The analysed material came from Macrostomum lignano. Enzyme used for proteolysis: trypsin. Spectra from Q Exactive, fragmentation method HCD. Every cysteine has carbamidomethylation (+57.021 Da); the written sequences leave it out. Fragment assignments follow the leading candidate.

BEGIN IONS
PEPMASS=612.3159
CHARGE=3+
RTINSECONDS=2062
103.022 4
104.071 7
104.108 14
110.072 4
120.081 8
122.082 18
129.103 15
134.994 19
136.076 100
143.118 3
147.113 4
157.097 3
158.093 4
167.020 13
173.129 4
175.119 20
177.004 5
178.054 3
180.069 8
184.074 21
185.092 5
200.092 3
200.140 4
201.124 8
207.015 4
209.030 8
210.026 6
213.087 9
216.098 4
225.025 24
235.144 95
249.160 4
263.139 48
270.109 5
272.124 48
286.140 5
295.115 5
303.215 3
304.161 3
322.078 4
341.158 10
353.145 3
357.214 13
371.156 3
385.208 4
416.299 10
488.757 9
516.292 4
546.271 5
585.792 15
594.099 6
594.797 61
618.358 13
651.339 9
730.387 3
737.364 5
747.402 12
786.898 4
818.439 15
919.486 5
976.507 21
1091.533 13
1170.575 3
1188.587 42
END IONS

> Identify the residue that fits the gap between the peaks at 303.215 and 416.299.
Delta = 113.084; match: leucine or isoleucine (L/I) (residue mass 113.084).

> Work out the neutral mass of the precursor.
The m/z less the proton mass (1.00728), all multiplied by 3, is 1833.926 Da.

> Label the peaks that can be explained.
175.119 y_1+, 303.215 y_2+, 416.299 y_3+, 618.358 y_5+, 747.402 y_6+, 818.439 y_7+, 919.486 y_8+, 976.507 y_9+, 488.757 y_9++, 1091.533 y_10+, 546.271 y_10++, 1188.587 y_11+, 594.797 y_11++, 651.339 y_12++, 737.364 y_14++, 786.898 y_15++, 263.139 b_2+, 158.093 y_1-NH3+, 200.140 y_3-NH3++, 1170.575 y_11-H2O+, 585.792 y_11-H2O++, 235.144 a_2+, 129.103 int(VG-CO), 157.097 int(VG), 185.092 int(PD-CO), 213.087 int(PD), 270.109 int(PDG), 272.124 int(VGD), 286.140 int(GDL), 357.214 int(DIK), 371.156 int(PDGT), 385.208 int(VGDL), 136.076 Y immonium

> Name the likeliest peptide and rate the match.
#1 VYVGDLPDGTAESDIKR (confidence 0.90)